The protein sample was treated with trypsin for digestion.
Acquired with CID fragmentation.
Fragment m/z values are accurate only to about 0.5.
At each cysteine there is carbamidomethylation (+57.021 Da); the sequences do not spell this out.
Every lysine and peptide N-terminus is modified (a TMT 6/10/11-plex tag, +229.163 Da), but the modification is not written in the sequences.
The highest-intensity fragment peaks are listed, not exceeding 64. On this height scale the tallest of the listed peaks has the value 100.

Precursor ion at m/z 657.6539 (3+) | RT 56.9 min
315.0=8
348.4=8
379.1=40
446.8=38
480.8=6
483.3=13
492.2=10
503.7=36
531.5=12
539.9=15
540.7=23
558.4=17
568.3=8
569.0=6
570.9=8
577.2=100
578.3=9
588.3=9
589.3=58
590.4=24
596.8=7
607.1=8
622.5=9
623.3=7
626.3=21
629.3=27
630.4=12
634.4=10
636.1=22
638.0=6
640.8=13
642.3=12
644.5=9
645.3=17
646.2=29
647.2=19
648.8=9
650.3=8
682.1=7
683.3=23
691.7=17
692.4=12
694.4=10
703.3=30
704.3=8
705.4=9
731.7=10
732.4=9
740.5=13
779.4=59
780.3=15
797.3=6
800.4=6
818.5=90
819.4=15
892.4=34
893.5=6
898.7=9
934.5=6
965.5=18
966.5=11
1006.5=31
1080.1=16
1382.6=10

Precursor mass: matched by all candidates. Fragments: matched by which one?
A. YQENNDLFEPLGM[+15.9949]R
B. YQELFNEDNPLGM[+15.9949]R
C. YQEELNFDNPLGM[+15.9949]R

C; YQEELNFDNPLGM[+15.9949]R.

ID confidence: 0.99
Peaks accounted for:
- 379.1: y3+
- 492.2: y4+
- 589.3: y5+
- 703.3: y6+
- 818.5: y7+
- 965.5: y8+
- 483.3: y8++
- 540.7: y9++
- 596.8: y10++
- 650.3: b3+
- 779.4: b4+
- 892.4: b5+
- 446.8: b5++
- 1006.5: b6+
- 503.7: b6++
- 577.2: b7++
- 1382.6: b9+
- 691.7: b9++
- 740.5: b10++
- 800.4: y7-H2O+
- 568.3: b7-H2O++
- 590.4: y5+ 13C
- 704.3: y6+ 13C
- 780.3: b4+ 13C
- 819.4: y7+ 13C
- 893.5: b5+ 13C
- 966.5: y8+ 13C